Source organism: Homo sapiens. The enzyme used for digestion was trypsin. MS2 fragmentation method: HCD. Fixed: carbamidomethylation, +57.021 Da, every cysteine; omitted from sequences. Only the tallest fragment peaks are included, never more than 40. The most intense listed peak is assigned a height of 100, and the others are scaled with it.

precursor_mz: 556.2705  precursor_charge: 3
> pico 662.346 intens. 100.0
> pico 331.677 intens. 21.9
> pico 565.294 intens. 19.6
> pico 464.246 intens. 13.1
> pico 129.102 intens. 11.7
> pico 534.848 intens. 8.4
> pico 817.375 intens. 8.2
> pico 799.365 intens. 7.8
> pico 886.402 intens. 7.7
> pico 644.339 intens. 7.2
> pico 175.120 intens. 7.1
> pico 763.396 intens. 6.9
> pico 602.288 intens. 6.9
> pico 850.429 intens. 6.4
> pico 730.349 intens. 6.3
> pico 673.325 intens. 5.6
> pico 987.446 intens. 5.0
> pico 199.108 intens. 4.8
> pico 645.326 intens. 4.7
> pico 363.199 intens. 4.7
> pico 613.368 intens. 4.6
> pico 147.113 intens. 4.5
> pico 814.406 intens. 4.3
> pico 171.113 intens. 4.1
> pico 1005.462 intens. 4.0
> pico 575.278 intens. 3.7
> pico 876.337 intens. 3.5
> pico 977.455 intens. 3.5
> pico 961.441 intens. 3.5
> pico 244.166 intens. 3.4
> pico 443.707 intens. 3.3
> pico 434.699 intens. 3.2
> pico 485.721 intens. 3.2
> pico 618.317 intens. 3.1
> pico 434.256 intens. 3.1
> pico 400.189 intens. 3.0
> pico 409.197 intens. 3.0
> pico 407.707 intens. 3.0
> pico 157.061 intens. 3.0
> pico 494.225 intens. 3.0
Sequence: KRDSDAGSSTPTTSTR
Estimated confidence: confident, 99%
Explained intensity: 80% | Species: Homo sapiens | Precursor neutral mass: 1665.790 Da
Fragment annotation: {"171.113": "internal TP-CO", "175.120": "y1", "199.108": "internal TP", "331.677": "y6^2+", "363.199": "y3", "400.189": "b8-H2O^2+", "409.197": "b8^2+", "443.707": "b9-H2O^2+", "464.246": "y4", "494.225": "b10-H2O^2+", "565.294": "y5", "602.288": "b5", "644.339": "y6-H2O", "645.326": "y6-NH3", "662.346": "y6", "673.325": "b6", "730.349": "b7", "763.396": "y7", "799.365": "b8-H2O", "817.375": "b8", "850.429": "y8", "886.402": "b9-H2O", "977.455": "y10-NH3", "987.446": "b10-H2O", "1005.462": "b10"}